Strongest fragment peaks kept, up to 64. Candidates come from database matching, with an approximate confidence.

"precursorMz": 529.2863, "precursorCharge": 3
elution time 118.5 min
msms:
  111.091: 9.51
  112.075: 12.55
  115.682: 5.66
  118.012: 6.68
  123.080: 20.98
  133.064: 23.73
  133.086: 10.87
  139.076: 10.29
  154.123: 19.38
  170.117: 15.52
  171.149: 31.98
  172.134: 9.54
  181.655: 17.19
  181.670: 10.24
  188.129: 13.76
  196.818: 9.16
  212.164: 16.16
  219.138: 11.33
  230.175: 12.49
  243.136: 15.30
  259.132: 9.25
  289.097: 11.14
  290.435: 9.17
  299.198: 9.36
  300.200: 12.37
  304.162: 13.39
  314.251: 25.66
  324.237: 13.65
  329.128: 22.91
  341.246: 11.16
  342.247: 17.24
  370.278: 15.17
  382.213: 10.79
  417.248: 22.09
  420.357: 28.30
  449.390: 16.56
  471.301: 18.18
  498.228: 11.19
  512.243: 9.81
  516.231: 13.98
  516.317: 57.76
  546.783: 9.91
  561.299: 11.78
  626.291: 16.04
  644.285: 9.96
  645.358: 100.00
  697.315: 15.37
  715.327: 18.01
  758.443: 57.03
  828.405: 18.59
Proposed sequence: QASLEDALLEVLER (very strong)
Calculated mass: 1584.8359 Da
Share of listed intensity explained: 37%
Organism: Mycobacterium tuberculosis
Observed mass: 1584.837 Da
Order not shown by the fragments: Q1-D6, E13-R14
Peaks accounted for:
ion	m/z
y5	645.358
y4	516.317
y6	758.443
y3	417.248
b8	828.405
b7	715.327
b7-H2O	697.315
y2	304.162
b4-H2O	382.213
b6	644.285
b5-NH3	512.243

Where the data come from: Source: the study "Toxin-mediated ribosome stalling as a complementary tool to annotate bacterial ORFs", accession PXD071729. The analysed material came from Mycobacterium tuberculosis H37Rv. Protease for the digest: trypsin. MS/MS acquired on Orbitrap Eclipse.